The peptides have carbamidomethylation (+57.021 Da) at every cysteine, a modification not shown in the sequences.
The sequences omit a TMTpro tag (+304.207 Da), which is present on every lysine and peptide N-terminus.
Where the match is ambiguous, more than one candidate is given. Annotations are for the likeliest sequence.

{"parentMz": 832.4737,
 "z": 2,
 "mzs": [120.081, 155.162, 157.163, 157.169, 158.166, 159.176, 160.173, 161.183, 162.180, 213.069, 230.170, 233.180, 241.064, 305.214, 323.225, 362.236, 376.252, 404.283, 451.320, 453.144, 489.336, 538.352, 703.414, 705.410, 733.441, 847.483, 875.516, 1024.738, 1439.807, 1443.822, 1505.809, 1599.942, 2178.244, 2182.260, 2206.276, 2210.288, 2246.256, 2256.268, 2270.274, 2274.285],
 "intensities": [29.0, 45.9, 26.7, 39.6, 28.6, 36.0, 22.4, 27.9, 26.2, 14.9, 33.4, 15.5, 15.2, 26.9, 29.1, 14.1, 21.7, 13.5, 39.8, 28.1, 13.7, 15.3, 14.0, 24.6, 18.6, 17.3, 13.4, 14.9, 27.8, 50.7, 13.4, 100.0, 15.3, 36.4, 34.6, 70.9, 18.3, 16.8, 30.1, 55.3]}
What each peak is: tag ion at 305.21, b(1) at 362.24, y(1) at 451.32, y(2) at 538.35, b(4) at 703.41
Proposed sequence: GPLMM[Oxidation]YISK - fairly confident
Modifications: oxidation on M5
Molecular formula: C63[13C]14H128N12[15N]4O19S2
Monoisotopic mass: 1662.9334 Da
Precursor error: -0.3 ppm
Cleavages seen: 4 of 8
Precursor neutral mass: 1662.933 Da
Stretches of unproven order: P2-M4, M5-I7

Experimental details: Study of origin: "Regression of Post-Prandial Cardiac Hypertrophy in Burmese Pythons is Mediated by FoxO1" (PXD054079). Source organism: Python bivittatus. Proteolysis: trypsin. The instrument used was Q Exactive HF-X. Note that fragments of known charge are reported as if singly charged.